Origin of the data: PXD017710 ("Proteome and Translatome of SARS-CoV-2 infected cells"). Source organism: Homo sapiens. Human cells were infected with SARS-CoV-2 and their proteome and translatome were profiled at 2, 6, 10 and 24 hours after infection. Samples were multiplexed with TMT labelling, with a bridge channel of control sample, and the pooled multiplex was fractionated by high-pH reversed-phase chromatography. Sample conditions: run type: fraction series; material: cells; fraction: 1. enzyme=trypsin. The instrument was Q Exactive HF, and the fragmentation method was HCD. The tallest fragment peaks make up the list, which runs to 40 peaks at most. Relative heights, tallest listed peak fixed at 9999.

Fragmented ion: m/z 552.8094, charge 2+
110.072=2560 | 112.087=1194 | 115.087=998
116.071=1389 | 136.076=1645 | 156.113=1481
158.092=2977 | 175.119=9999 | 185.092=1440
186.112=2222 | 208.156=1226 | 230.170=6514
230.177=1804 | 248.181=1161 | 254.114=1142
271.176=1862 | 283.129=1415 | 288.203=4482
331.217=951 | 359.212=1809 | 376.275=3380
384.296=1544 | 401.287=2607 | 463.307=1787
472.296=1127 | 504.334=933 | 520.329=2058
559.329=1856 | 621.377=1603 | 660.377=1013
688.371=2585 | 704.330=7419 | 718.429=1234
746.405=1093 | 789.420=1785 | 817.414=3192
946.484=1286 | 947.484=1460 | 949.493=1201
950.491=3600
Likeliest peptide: (+229.16)-ELSEELR
Confidence in the match: 0.80
Also possible: (+229.16)-TEEDILR (prob. 0.15)
Peak annotations (top candidate): {"imm. R-NH3": 112.087, "y1-NH3": 158.092, "y1": 175.119, "cleaved tag": 230.170, "y2-NH3": 271.176, "y2": 288.203, "a1": 331.217, "b1": 359.212, "b2": 472.296, "b3": 559.329, "a4": 660.377, "b4": 688.371, "y6": 746.405, "a5": 789.420, "b5": 817.414}